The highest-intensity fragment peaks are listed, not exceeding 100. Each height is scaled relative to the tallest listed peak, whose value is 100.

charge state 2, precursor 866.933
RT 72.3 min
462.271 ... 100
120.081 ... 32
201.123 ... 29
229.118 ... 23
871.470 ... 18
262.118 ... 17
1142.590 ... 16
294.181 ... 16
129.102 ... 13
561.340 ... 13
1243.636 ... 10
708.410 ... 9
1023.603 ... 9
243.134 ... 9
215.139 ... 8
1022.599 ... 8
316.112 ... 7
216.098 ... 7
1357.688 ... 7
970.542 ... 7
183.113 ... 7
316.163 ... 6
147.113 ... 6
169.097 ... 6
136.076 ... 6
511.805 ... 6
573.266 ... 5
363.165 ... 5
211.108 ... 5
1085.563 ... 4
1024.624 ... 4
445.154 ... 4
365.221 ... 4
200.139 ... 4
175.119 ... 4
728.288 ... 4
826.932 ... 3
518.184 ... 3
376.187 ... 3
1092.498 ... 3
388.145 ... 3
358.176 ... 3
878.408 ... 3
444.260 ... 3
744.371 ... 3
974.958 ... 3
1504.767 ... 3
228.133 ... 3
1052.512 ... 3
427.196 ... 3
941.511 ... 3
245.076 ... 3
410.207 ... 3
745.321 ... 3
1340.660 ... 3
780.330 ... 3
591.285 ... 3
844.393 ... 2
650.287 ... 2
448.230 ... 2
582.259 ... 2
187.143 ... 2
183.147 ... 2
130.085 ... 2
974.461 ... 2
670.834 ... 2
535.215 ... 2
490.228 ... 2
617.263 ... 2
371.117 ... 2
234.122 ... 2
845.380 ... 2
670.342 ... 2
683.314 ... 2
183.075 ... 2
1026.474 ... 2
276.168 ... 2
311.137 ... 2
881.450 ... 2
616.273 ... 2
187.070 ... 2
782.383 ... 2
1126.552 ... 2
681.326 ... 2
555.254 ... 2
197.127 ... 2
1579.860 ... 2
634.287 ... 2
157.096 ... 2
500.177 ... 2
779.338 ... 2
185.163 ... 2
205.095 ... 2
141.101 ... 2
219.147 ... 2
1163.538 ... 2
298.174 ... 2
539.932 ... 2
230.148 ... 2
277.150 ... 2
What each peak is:
ion	m/z
y1	147.113
y2	294.181
y3	365.221
y4	462.271
y5	561.340
y6	708.410
y7	871.470
y8	970.542
y9	1085.563
y10	1142.590
y11	1243.636
y12	1357.688
b2	229.118
b3	376.187
b4	490.228
b5	591.285
y1-H2O	129.102
y1-NH3	130.085
y4-H2O	444.260
y12-NH3	1340.660
y12-H2O++	670.342
y12-NH3++	670.834
y13-NH3++	744.371
b2-H2O	211.108
b3-H2O	358.176
b5-H2O	573.266
b7-H2O	745.321
b8-H2O	844.393
a2	201.123
PA-CO internal	141.101
PA internal	169.097
VP internal	197.127
NT internal	216.098
FN-CO internal	234.122
FN internal	262.118
YF internal	311.137
PAF internal	316.163
FNT internal	363.165
NTGD internal	388.145
VYF internal	410.207
imm(F)	120.081
imm(Y)	136.076
Call: EVFNTGDVYFVPAFK (99%)
PTMs: none; Chemical formula: C84H117N17O23; Calculated monoisotopic mass: 1731.8508 Da; Share of listed intensity explained: 70%; Cleavages seen: 13 of 14; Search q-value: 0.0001; Organism: Psylliodes chrysocephalus; Order taken from the database: E1-V2

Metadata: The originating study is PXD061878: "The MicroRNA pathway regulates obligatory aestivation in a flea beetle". This sample is of Psylliodes chrysocephalus origin. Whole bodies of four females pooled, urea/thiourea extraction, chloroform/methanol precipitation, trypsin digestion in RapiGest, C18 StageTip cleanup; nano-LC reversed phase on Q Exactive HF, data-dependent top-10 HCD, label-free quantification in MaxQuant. Recorded for this sample: material: whole body, adult females (pool of 4). The digesting enzyme was trypsin. Fragmentation was done with HCD.